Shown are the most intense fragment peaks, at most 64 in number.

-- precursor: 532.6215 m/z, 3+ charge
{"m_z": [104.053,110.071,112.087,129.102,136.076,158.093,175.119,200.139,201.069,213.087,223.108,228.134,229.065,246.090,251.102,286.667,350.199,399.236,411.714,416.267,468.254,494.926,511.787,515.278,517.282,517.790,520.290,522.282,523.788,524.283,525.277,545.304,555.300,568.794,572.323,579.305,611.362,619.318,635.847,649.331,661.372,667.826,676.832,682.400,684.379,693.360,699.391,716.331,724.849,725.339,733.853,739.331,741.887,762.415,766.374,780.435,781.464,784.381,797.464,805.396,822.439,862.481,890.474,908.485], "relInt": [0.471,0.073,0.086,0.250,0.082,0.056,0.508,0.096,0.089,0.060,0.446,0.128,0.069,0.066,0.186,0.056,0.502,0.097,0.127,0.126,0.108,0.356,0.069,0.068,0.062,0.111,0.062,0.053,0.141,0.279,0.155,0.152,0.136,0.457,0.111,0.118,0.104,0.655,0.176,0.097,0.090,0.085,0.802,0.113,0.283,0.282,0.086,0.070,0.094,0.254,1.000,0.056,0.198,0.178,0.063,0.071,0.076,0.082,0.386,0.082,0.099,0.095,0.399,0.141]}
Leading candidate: LPDLNTKDPERAAR
Confidence in the match: 99%
Modified residues: none
Molecular formula: C67H114N22O23
Matched intensity: 20%
Cleavages seen: 7 of 13
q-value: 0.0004
Source protein: Large ribosomal subunit protein uL11 (rplK, B2UQY6)
Species: Akkermansia muciniphila
Order not fixed by the main ion series: T6-D8, P9-A13
Peaks accounted for:
m/z 175.119: y1
m/z 350.199: y6^2
m/z 494.926: y13^3
m/z 693.360: y12^2
m/z 741.887: y13^2
m/z 635.847: y11^2
m/z 579.305: y10^2
m/z 699.391: y6
m/z 112.087: imm(R-NH3)
m/z 158.093: y1-NH3
m/z 522.282: y9^2
Another precursor seems to contribute: SYIRELQR [z=2] - b2 251.102, b4 520.290, y4 545.304, b5 649.331, b6 762.415, b7 890.474

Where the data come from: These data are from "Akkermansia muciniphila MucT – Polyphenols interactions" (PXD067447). The specimen is from Akkermansia muciniphila ATCC BAA-835. Cell pellets lysed by sonication in Tris buffer, proteins reduced, alkylated and trypsin digested; peptides analysed by nanoLC-MS/MS on an nLC1000 with an Orbitrap Exploris 480. The sample: strain: MucT (ATCC BAA-835); material: cells; medium: basal medium; treatment: vehicle control; time: 21 h. Proteins were subjected to digestion with trypsin. Instrument used: Orbitrap Exploris 480. Fragmentation used: HCD.